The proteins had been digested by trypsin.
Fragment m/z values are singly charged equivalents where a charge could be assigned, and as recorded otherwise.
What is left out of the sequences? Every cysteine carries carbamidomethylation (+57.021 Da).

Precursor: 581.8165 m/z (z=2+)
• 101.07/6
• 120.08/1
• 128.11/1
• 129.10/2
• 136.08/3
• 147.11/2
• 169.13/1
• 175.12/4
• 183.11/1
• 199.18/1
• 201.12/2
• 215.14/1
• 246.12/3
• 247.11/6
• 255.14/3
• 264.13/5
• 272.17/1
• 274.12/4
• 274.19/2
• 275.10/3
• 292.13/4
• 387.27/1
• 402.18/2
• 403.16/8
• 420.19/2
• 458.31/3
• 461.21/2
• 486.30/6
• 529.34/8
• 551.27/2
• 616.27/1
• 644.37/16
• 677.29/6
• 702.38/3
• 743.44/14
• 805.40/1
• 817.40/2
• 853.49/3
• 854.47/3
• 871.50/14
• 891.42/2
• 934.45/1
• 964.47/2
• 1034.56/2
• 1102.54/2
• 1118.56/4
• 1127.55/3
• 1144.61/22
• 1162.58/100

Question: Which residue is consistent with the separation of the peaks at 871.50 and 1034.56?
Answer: The gap comes to 163.06. The residue that fits is tyrosine (Y), residue mass 163.06.

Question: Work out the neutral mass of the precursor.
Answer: Neutral mass: 1161.618 Da; formula: (m/z − 1.00728) × 2.

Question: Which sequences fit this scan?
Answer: QYQVDAAIVR (confidence 99%)

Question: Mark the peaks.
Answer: 101.07 = a1; 136.08 = imm(Y); 175.12 = y1; 264.13 = a2; 274.12 = b2-H2O; 274.19 = y2; 275.10 = b2-NH3; 292.13 = b2; 387.27 = y3; 402.18 = b3-H2O; 403.16 = b3-NH3; 420.19 = b3; 458.31 = y4; 529.34 = y5; 616.27 = b5-H2O; 644.37 = y6; 743.44 = y7; 853.49 = y8-H2O; 854.47 = y8-NH3; 871.50 = y8; 1034.56 = y9